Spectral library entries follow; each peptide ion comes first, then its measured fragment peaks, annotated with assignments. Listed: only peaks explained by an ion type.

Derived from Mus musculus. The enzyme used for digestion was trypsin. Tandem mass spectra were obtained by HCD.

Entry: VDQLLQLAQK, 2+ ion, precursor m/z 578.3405
101.071	75	imm(Q)
129.102	19	y1-H2O
147.113	35	y1
343.161	84	b3
346.208	35	y3
459.292	61	y4
587.351	35	y5
700.435	100	y6
813.520	30	y7
ID confidence: 0.99

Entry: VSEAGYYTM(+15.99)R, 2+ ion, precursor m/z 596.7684
102.055	20	imm(E)
136.076	22	imm(Y)
159.113	17	a2
169.097	44	b2-H2O
175.119	36	y1
187.108	55	b2
288.119	15	int. SEA
298.140	21	b3-H2O
359.202	12	y3-CH4SO
522.268	13	y4-CH4SO
586.266	41	y4
685.328	15	y5-CH4SO
742.352	100	y6-CH4SO
806.349	46	y6
813.389	84	y7-CH4SO
877.389	61	y7
942.431	41	y8-CH4SO
1006.432	17	y8
1029.465	48	y9-CH4SO
ID confidence: 0.99

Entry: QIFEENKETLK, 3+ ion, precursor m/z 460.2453
101.072	4	a1
102.055	14	imm(E)
120.081	100	imm(F)
129.102	43	y1-H2O
130.087	30	y1-NH3
147.113	33	y1
214.155	7	a2
224.140	18	b2-H2O
249.124	20	int. FE-CO
277.118	15	int. FE
361.244	13	y3
371.210	6	b3-H2O
486.754	7	y8-H2O^2
490.289	7	y4
500.252	4	b4-H2O
569.293	8	y9^2
618.379	6	y5
629.290	5	b5-H2O
732.420	7	y6
861.467	15	y7
990.505	5	y8
ID confidence: 0.99

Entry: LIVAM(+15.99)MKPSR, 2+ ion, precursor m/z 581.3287
171.113	7	int. VA
175.119	27	y1
199.180	100	a2
213.160	5	int. IV
227.175	72	b2
318.148	6	int. VAM(+15.99)
326.244	9	b3
359.204	38	y3
386.710	16	y7-CH4SO^2
418.709	16	y7^2
436.245	23	y8-CH4SO^2
468.244	22	y8^2
487.299	22	y4
524.787	6	y9^2
549.332	8	p-CH4SO^2
618.338	32	y5
701.378	25	y6-CH4SO
765.373	9	y6
772.413	51	y7-CH4SO
836.406	32	y7
871.480	72	y8-CH4SO
935.478	44	y8
ID confidence: 0.95